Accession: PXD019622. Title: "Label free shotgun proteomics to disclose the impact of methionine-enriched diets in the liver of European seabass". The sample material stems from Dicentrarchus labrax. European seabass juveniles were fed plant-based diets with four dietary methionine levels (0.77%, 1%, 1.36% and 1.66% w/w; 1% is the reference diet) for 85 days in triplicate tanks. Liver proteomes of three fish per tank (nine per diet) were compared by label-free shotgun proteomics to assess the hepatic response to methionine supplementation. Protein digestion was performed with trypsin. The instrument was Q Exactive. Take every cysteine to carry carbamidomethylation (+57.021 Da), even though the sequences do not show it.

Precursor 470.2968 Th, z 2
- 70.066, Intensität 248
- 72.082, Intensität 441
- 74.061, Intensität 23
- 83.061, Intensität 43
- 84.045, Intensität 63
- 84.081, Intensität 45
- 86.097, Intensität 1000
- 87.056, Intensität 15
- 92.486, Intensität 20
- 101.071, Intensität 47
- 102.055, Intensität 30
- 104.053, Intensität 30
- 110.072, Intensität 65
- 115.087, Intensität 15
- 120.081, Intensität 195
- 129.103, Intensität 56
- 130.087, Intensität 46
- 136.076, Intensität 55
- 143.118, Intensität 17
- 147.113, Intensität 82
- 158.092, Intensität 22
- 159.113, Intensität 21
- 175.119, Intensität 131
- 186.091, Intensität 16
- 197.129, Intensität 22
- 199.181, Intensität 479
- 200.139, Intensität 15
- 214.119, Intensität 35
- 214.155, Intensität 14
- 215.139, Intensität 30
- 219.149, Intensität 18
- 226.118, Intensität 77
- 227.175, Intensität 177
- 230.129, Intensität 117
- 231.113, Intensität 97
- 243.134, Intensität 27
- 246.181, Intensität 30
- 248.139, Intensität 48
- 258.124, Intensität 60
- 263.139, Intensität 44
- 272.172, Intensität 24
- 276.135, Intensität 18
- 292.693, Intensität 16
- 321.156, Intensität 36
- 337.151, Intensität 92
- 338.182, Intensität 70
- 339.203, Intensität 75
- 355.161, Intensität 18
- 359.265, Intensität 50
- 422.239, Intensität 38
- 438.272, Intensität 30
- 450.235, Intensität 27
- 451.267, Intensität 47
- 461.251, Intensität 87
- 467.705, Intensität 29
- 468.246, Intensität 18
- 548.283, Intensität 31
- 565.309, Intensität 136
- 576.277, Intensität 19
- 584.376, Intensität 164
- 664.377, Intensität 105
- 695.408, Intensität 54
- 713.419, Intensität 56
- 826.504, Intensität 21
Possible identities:
1. LLEPQIVK | 99%
Modifications: none
Calculated mass: 938.5801 Da
Backbone bonds with an ion: 6 of 7
Measured neutral mass: 938.579 Da
Identified fragments:
86.097,Imm-L/I
199.181,a2
72.082,Imm-V
70.066,Imm-P
227.175,b2
584.376,y5
337.151,internal-EPQ-H2O
147.113,y1
226.118,internal-PQ
339.203,internal-PQI
84.045,Imm-E-H2O
713.419,y6
129.103,y1-H2O
695.408,y6-H2O
359.265,y3
101.071,Imm-Q
130.087,y1-NH3
84.081,Imm-K-NH3
246.181,y2
102.055,Imm-E
215.139,internal-LE-CO
438.272,internal-PQIV
243.134,internal-LE
826.504,y7
355.161,internal-EPQ
468.246,internal-LEPQ
292.693,y5 2+